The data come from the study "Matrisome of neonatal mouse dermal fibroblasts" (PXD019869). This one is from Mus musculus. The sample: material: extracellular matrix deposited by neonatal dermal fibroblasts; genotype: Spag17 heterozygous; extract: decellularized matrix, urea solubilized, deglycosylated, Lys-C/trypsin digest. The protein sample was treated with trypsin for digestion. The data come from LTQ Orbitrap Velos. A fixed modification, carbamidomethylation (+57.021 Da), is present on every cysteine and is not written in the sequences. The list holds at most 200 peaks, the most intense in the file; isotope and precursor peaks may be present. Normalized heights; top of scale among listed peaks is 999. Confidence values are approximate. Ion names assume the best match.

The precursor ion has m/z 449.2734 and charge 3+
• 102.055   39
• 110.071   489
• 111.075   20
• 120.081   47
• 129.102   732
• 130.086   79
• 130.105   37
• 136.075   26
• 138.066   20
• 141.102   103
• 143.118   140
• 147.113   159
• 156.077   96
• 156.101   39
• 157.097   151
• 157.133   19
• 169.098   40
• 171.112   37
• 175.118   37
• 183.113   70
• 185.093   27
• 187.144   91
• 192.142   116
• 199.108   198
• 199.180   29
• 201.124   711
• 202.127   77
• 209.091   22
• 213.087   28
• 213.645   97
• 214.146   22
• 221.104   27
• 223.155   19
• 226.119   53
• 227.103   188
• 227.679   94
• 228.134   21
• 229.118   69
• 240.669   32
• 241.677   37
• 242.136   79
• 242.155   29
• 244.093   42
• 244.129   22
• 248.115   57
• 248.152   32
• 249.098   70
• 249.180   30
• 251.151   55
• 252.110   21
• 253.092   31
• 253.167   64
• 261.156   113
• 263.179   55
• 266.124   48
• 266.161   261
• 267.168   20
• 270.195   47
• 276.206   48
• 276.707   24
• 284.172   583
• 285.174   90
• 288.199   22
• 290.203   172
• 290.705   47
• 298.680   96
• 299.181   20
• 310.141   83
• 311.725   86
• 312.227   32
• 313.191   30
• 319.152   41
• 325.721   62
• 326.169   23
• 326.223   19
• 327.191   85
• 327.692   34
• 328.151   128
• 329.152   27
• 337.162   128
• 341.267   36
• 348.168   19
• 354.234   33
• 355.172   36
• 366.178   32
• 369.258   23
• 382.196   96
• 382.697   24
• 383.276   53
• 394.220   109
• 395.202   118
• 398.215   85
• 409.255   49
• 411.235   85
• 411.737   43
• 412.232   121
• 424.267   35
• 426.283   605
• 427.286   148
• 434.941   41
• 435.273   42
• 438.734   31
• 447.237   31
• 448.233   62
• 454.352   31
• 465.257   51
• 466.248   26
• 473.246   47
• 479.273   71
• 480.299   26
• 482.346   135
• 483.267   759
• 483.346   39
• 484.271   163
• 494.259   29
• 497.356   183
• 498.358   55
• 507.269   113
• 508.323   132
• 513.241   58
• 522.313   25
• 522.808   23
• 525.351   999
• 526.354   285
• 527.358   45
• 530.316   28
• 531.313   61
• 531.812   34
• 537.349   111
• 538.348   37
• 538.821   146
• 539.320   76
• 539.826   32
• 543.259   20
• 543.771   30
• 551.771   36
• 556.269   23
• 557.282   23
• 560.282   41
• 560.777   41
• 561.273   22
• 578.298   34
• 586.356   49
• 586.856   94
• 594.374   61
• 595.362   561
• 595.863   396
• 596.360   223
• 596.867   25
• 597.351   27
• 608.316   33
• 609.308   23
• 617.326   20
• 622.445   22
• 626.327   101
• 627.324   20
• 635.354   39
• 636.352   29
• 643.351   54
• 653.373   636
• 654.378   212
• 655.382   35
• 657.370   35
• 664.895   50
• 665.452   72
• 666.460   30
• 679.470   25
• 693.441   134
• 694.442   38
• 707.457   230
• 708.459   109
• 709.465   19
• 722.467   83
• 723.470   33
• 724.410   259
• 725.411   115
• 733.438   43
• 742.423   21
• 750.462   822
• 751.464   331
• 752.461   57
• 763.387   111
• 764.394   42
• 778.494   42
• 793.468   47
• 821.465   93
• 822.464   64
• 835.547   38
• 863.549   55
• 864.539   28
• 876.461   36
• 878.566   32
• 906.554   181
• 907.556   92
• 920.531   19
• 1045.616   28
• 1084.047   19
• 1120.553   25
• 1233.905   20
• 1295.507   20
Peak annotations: y1 = 147.113 | y2 = 284.172 | y3 = 412.232 | y4 = 483.267 | y4^2 = 242.136 | y5^2 = 298.680 | y6 = 653.373 | y6^2 = 327.191 | y7 = 724.410 | y8 = 821.465 | y8^2 = 411.235 | y9 = 920.531 | y10^2 = 538.821 | y11^2 = 595.362 | b1 = 157.097 | b3 = 426.283 | b3^2 = 213.645 | b4 = 525.351 | b4^2 = 263.179 | b6 = 693.441 | b7 = 750.462 | b8 = 863.549 | y1-NH3 = 130.086 | y2-H2O = 266.161 | y3-H2O = 394.220 | y3-NH3 = 395.202 | y4-H2O = 465.257 | b3-NH3 = 409.255 | b4-NH3 = 508.323 | b7-NH3 = 733.438 | b10-NH3 = 1045.616 | a1 = 129.102 | a4 = 497.356 | a7 = 722.467 | a8 = 835.547 | PA-CO internal = 141.102 | GL-CO internal = 143.118 | PA internal = 169.098 | GL internal = 171.112 | PAG internal = 226.119 | QH internal = 266.124 | LR internal = 270.195 | AQH internal = 337.162 | LRV internal = 369.258 | RVPA internal = 424.267 | imm(H) = 110.071 | imm(H) iso1 = 111.075 | a1 iso1 = 130.105 | b3^2 iso1 = 214.146 | y2 iso1 = 285.174 | y5^2 iso1 = 299.181 | y6^2 iso1 = 327.692 | y8^2 iso1 = 411.737 | b3 iso1 = 427.286 | y4 iso1 = 484.271 | a4 iso1 = 498.358 | b4 iso1 = 526.354 | b4 iso2 = 527.358 | y10^2 iso1 = 539.320 | y10^2 iso2 = 539.826 | y11^2 iso1 = 595.863 | y11^2 iso2 = 596.360 | y11^2 iso3 = 596.867 | y6 iso1 = 654.378 | y6 iso2 = 655.382 | b6 iso1 = 694.442 | a7 iso1 = 723.470 | y7 iso1 = 725.411 | b7 iso1 = 751.464 | b7 iso2 = 752.461 | y8 iso1 = 822.464
Possible sequences:
* [+43.0058]-LLRVPAGLAQHK [90%]
Formula: C60H104N20O15
Error: -0.5 ppm
Cleavages seen: 11 of 11
Organism: Mus musculus
Measured neutral mass: 1344.798 Da